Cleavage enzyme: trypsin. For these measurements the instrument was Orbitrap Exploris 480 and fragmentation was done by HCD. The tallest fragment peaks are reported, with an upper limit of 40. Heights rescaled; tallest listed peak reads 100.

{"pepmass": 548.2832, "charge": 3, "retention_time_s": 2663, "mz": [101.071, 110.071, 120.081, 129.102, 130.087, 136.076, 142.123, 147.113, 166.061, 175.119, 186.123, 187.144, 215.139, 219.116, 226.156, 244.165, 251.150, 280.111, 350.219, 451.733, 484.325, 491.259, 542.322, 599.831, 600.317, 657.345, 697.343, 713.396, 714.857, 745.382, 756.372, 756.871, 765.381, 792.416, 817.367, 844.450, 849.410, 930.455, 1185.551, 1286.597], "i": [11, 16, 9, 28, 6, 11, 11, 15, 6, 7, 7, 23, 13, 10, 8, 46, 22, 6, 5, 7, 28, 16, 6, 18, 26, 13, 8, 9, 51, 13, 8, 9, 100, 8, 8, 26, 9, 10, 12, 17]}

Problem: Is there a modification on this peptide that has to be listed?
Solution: No, there is none to report.

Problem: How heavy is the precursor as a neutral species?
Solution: Evaluating 3 × (m/z − 1.00728) gives 1641.828 Da.

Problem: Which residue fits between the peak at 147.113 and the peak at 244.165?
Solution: The spacing comes out at 97.052. That corresponds to proline (P), residue mass 97.053.

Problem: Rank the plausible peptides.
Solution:
#1 ITDDDRTIIGNGQPK, high

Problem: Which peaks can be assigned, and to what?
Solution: immonium Q = 101.07, y1-H2O = 129.10, y1-NH3 = 130.09, y1 = 147.11, a2 = 187.14, b2 = 215.14, y2-H2O = 226.16, y2 = 244.17, internal RTII = 484.33, y10^2+ = 542.32, y11^2+ = 599.83, y12^2+ = 657.35, y7 = 713.40, y13^2+ = 714.86, y14-H2O^2+ = 756.37, y14-NH3^2+ = 756.87, y14^2+ = 765.38, b7 = 817.37, b8 = 930.46

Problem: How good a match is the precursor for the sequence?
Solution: theoretical_mz=548.2847; error=-2.7 ppm.

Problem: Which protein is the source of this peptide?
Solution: TonB dependent receptor (BILFYP9_04037, A0A6N2X0C8, Bacteroides intestinalis), residues 883 to 897; the same sequence is also encoded elsewhere (other genes: 5).

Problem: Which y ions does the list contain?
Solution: y1, y2, y7, y10, y11, y12, y13 and y14.

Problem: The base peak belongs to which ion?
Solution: What appears at m/z 765.381 is y14^2+, namely the last 14 residues (TDDDRTIIGNGQPK), charge 2+.